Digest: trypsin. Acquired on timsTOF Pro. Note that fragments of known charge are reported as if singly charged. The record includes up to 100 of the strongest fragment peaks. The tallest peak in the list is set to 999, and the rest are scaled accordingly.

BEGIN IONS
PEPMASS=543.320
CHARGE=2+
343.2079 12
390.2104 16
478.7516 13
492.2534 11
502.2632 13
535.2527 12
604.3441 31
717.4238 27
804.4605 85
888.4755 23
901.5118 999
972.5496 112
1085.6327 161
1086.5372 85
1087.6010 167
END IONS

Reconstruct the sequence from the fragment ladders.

Since the precursor at m/z 543.320 has charge 2+, its neutral mass is 1084.625 Da.

The y ladder begins at 19.018 (water plus a proton) and is read from the C-terminus:
y(n) 390.2104: +371.1926 = a gap, not read here
y(n) 604.3441: +214.1337 = a gap, perhaps L/I + T
y(n) 717.4238: +113.0797 = L/I
y(n) 804.4605: +87.0367 = S
y(n) 901.5118: +97.0513 = P
y(n) 972.5496: +71.0378 = A
Remainder from the last y ion to MH+: 113.08 = L/I

Putting the steps together: LAPSL{214.1337}{371.1926}. This is not a full sequence. Mass does not tell L from I, so L stands for either.

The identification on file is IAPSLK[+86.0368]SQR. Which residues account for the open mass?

- K[+86.0368]: calculated 214.132, observed 214.1337
- SQR: calculated 371.192, observed 371.1926
Peptide mass: 1084.624 Da (calculated).

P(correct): 90%
Peak labels:
390.2104  y3
604.3441  y4
717.4238  y5
804.4605  y6
901.5118  y7
972.5496  y8
1085.6327  precursor